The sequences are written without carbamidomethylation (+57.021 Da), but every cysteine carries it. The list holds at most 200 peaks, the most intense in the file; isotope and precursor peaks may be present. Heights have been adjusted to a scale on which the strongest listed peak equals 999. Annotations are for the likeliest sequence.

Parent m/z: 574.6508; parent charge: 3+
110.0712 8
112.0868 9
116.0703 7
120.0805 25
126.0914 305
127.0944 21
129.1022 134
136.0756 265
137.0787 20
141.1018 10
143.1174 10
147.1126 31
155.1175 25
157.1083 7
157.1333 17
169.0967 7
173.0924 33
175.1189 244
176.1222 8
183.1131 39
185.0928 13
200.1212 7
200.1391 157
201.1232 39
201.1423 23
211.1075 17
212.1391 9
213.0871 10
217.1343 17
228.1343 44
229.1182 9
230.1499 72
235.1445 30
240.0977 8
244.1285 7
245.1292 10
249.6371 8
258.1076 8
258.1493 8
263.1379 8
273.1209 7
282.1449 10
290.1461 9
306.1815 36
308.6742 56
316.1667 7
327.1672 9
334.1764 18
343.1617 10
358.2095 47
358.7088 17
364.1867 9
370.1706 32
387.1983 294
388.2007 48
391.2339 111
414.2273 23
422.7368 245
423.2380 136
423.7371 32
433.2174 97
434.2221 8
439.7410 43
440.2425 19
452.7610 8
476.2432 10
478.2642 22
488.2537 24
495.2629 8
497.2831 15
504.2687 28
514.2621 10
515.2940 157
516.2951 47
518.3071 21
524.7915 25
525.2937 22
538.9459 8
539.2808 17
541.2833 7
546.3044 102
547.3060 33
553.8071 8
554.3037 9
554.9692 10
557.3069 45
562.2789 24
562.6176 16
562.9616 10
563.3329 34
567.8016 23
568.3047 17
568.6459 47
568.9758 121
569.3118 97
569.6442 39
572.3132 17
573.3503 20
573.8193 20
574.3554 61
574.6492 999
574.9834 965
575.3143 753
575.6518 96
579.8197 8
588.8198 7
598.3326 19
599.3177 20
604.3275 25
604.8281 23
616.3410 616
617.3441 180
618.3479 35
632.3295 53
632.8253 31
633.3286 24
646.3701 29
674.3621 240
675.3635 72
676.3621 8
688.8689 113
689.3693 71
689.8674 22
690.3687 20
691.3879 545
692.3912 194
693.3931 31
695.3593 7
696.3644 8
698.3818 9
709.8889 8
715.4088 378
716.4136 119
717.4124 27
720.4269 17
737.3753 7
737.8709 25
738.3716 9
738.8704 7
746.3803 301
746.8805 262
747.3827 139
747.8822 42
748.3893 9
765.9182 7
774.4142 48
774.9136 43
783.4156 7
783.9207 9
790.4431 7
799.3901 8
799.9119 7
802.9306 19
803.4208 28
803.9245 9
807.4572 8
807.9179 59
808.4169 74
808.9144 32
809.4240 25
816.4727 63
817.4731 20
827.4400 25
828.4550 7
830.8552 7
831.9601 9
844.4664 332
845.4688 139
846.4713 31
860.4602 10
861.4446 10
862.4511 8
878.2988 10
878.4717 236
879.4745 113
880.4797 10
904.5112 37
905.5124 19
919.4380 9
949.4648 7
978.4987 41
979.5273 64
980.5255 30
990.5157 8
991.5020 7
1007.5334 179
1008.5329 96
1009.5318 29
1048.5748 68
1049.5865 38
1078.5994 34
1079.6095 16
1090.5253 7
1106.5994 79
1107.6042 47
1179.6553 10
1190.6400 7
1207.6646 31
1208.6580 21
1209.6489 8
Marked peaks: 175.1189: y1 +R; 290.1461: y2 +D; 387.1983: y3 +P; 515.2940: y4 +K; 258.1493: y4²⁺; 616.3410: y5 +T; 308.6742: y5²⁺; 715.4088: y6 +V; 358.2095: y6²⁺; 878.4717: y7 +Y; 439.7410: y7²⁺; 1048.5748: y8 +K[Acetyl]; 524.7915: y8²⁺; 588.8198: y9²⁺ +Q; 709.8889: y11²⁺ +EI; 783.4156: y12²⁺ +F; 433.2174: b3 +RFE; 546.3044: b4 +I; 674.3621: b5 +Q; 844.4664: b6 +K[Acetyl]; 422.7368: b6²⁺; 1007.5334: b7 +Y; 504.2687: b7²⁺; 1106.5994: b8 +V; 553.8071: b8²⁺; 604.3275: b9²⁺ +T; 774.4142: b12²⁺ +KPD; 157.1083: y1-H2O; 273.1209: y2-NH3; 370.1706: y3-NH3; 497.2831: y4-H2O; 249.6371: y4-NH3²⁺; 598.3326: y5-H2O; 599.3177: y5-NH3; 698.3818: y6-NH3; 860.4602: y7-H2O; 861.4446: y7-NH3; 579.8197: y9-H2O²⁺; 827.4400: b6-NH3; 414.2273: b6-NH3²⁺; 495.2629: b7-H2O²⁺; 518.3071: a4; 646.3701: a5; 816.4727: a6; 1078.5994: a8; 568.6459: precursor-H2O³⁺; 568.9758: precursor-NH3³⁺; 574.6492: precursor³⁺; 183.1131: internal-VT-H2O; 185.0928: internal-PD-CO; 201.1232: internal-VT; 212.1391: internal-TK-H2O; 213.0871: internal-PD; 230.1499: internal-TK; 235.1445: internal-YV-CO; 263.1379: internal-YV; 306.1815: internal-K[Acetyl]Y-CO; 334.1764: internal-K[Acetyl]Y; 364.1867: internal-YVT; 575.3143: internal-IQK[Acetyl]Y; 112.0868: Imm-R-NH3; 120.0805: Imm-F; 126.0914: Imm-K(ac)-NH3; 136.0756: Imm-Y; 143.1174: Imm-K(ac); 127.0944: Imm-K(ac)-NH3 isotope; 137.0787: Imm-Y isotope; 176.1222: y1 isotope; 358.7088: y6²⁺ isotope; 388.2007: y3 isotope; 423.2380: b6²⁺ isotope; 423.7371: b6²⁺ 2nd isotope; 434.2221: b3 isotope; 440.2425: y7²⁺ isotope; 516.2951: y4 isotope; 525.2937: y8²⁺ isotope; 547.3060: b4 isotope; 554.3037: b8²⁺ isotope; 569.3118: precursor-NH3³⁺ isotope; 569.6442: precursor-NH3³⁺ 2nd isotope; 574.9834: precursor³⁺ isotope; 604.8281: b9²⁺ isotope; 617.3441: y5 isotope; 618.3479: y5 2nd isotope; 675.3635: b5 isotope; 676.3621: b5 2nd isotope; 716.4136: y6 isotope; 717.4124: y6 2nd isotope; 774.9136: b12²⁺ isotope; 783.9207: y12²⁺ isotope; 817.4731: a6 isotope; 845.4688: b6 isotope; 846.4713: b6 2nd isotope; 862.4511: y7-NH3 isotope; 879.4745: y7 isotope; 880.4797: y7 2nd isotope; 1008.5329: b7 isotope; 1009.5318: b7 2nd isotope; 1049.5865: y8 isotope; 1079.6095: a8 isotope; 1107.6042: b8 isotope
Hits:
* RFEIQK[Acetyl]YVTKPDR (prob. 99%)
PTMs: acetylation on K6
Formula: C78H124N22O22
Theoretical neutral mass: 1720.9261 Da
Precursor mass error: +2.6 ppm
Intensity explained: 71%
Cleavages seen: 12 of 12
From protein: H2.0-like homeobox protein (HLX, Q14774)
Stretches of unproven order: none

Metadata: Sampled organism(s): Homo sapiens. Digestion of the proteins employed trypsin. Spectra were acquired by HCD fragmentation.